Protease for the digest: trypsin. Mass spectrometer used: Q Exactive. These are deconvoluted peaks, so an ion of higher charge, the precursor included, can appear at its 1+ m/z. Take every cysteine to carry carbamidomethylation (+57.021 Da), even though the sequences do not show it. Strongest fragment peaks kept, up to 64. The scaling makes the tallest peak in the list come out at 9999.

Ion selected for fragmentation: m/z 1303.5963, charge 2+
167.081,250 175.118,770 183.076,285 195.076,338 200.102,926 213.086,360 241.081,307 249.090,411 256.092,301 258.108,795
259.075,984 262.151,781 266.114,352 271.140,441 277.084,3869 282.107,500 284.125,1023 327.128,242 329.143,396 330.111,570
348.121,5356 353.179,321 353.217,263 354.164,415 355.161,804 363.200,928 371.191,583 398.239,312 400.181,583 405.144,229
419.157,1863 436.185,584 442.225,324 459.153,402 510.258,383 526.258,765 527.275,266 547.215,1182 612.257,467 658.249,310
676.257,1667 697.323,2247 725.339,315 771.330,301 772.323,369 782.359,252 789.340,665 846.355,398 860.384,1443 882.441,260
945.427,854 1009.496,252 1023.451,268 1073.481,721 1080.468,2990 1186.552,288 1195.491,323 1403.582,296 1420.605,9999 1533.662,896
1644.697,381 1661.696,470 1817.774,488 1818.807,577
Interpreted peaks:
  175.118 y1
  262.151 y2
  271.140 int. AAQ
  329.143 int. AQE
  353.179 int. QEL-H2O
  363.200 y3
  371.191 int. QEL
  398.239 int. LGVQ
  400.181 int. EAAQ
  442.225 int. AQEL
  526.258 y4
  697.323 y6
  860.384 y7
  1023.451 y8
  1080.468 y9
  1195.491 y10
  1403.582 y12-NH3
  1420.605 y12
Match: FEAAQELGVQIPQDGYYGNYTSR
Match probability: 0.90
Modifications: none
Molecular formula: C116H168N30O39
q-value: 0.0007
Precursor neutral mass: 2605.178 Da
Residues the ladder does not order: F1-I11, P12-Q13, G18-N19